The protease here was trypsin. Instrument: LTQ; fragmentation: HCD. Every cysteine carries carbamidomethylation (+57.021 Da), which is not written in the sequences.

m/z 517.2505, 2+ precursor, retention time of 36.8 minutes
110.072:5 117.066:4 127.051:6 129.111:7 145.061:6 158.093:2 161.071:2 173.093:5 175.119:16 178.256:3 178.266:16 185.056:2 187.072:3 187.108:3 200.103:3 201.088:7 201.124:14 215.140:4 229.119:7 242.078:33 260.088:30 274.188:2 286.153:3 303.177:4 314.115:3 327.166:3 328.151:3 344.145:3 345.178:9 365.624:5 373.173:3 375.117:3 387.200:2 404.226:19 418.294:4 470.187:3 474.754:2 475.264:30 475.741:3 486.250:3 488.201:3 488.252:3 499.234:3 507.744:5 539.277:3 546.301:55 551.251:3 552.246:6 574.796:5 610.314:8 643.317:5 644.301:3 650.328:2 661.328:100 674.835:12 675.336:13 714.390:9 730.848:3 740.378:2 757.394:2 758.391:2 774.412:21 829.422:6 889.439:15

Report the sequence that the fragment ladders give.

Precursor (2+) at m/z 517.2505: neutral mass 1032.486 Da.

Reading the y ions from the C-terminus, with water plus a proton (19.018) as the start:
y1 175.119: +156.101 = R
y2 303.177: +128.058 = Q
y3 404.226: +101.049 = T
y4 475.264: +71.038 = A
y5 546.301: +71.037 = A
y6 661.328: +115.027 = D
y7 774.412: +113.084 = L/I
y8 889.439: +115.027 = D
Last y ion to MH+: 144.05 = possibly G + S

b ions, from the N-terminus, starting at a proton (1.007):
b2 145.061: +144.054 = possibly G + S
b3 260.088: +115.027 = D
b4 373.173: +113.085 = L/I
b5 488.201: +115.028 = D

These singly charged ions give only part of the sequence: <gap 144.054>DLDAATQR. Mass does not tell L from I, so L stands for either.

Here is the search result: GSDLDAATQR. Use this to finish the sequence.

- GS: calculated 144.053, observed 144.054
The whole peptide comes to 1032.484 Da, against 1032.486 measured.

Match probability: 0.99
Explained peaks: a2 = 117.066; b2-H2O = 127.051; b2 = 145.061; y1-NH3 = 158.093; int. AT = 173.093; y1 = 175.119; int. DA = 187.072; int. DL-CO = 201.124; int. DL = 229.119; b3-H2O = 242.078; b3 = 260.088; y2-NH3 = 286.153; y2 = 303.177; int. DLD = 344.145; a4 = 345.178; b4 = 373.173; y3-NH3 = 387.200; y3 = 404.226; b5-H2O = 470.187; y4 = 475.264; b5 = 488.201; y5 = 546.301; y6-H2O = 643.317; y6-NH3 = 644.301; y6 = 661.328; y7 = 774.412; y8 = 889.439